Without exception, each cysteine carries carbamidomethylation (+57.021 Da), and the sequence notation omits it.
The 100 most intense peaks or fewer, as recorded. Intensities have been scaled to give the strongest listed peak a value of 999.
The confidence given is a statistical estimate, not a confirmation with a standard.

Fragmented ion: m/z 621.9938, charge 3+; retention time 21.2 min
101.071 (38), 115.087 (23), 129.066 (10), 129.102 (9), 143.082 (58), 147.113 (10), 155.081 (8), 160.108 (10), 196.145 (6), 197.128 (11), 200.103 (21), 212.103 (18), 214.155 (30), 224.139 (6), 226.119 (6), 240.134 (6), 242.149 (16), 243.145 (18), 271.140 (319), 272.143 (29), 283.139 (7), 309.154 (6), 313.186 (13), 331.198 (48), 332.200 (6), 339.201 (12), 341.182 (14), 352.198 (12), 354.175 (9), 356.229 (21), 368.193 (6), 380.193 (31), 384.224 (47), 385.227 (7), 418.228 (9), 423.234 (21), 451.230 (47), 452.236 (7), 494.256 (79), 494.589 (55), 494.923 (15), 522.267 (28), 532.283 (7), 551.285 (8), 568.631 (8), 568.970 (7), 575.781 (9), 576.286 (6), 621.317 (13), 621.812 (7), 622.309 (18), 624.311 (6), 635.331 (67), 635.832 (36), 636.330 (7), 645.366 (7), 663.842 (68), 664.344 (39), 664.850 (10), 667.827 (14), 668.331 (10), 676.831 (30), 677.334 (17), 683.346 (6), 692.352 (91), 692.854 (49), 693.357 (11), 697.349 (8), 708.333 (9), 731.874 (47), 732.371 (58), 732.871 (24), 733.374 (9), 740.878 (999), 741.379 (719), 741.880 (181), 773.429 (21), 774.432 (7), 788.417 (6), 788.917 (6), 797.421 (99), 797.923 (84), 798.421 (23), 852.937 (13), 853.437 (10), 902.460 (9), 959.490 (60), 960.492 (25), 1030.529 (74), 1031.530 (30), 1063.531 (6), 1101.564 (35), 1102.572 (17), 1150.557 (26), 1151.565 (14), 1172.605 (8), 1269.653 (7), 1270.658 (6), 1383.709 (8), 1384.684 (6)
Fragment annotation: 101.071 is imm(Q), 115.087 is a2, 129.066 is int AG, 129.102 is y1-H2O, 143.082 is b2, 147.113 is y1, 155.081 is int PG, 200.103 is int AQ, 212.103 is int PGG, 214.155 is int QL-CO, 226.119 is int GPA, 240.134 is int PAA, 242.149 is int QL, 243.145 is a3, 271.140 is b3, 272.143 is b3 13C, 283.139 is int GGPA, 309.154 is int PGGP, 313.186 is y3-H2O, 331.198 is y3, 332.200 is y3 13C, 339.201 is int QLP, 356.229 is a4, 368.193 is int PAAAG, 380.193 is int PGGPA, 384.224 is b4, 385.227 is b4 13C, 418.228 is y4, 451.230 is int PGGPAA, 452.236 is int PGGPAA 13C, 551.285 is y11 2+, 635.331 is y13 2+, 635.832 is y13 2+ 13C, 636.330 is y13 2+ 13C2, 645.366 is y6, 663.842 is y14 2+, 664.344 is y14 2+ 13C, 664.850 is y14 2+ 13C2, 683.346 is y15-H2O 2+, 692.352 is y15 2+, 692.854 is y15 2+ 13C, 693.357 is y15 2+ 13C2, 731.874 is y16-H2O 2+, 732.371 is y16-NH3 2+, 732.871 is y16-NH3 2+ 13C, 733.374 is y16-NH3 2+ 13C2, 740.878 is y16 2+, 741.379 is y16 2+ 13C, 741.880 is y16 2+ 13C2, 773.429 is y7, 774.432 is y7 13C, 788.417 is y17-H2O 2+, 788.917 is y17-H2O 2+ 13C, 797.421 is y17 2+, 797.923 is y17 2+ 13C, 798.421 is y17 2+ 13C2, 852.937 is y18-NH3 2+, 853.437 is y18-NH3 2+ 13C, 959.490 is y9, 960.492 is y9 13C, 1030.529 is y10, 1031.530 is y10 13C, 1101.564 is y11, 1102.572 is y11 13C, 1172.605 is y12, 1269.653 is y13, 1270.658 is y13 13C, 1383.709 is y15
Match: AAQLPGGPAAAGEQRASPSK, probability 99%
PTMs: none | Chemical formula: C78H130N26O27 | Intensity explained: 89% | Backbone bonds with an ion: 15 of 19 | Order not shown by the fragments: G12-E13, R15-A16, P18-S19

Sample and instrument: Sample details: run type: standard. The fragments were produced by HCD. Source: synthetic peptides.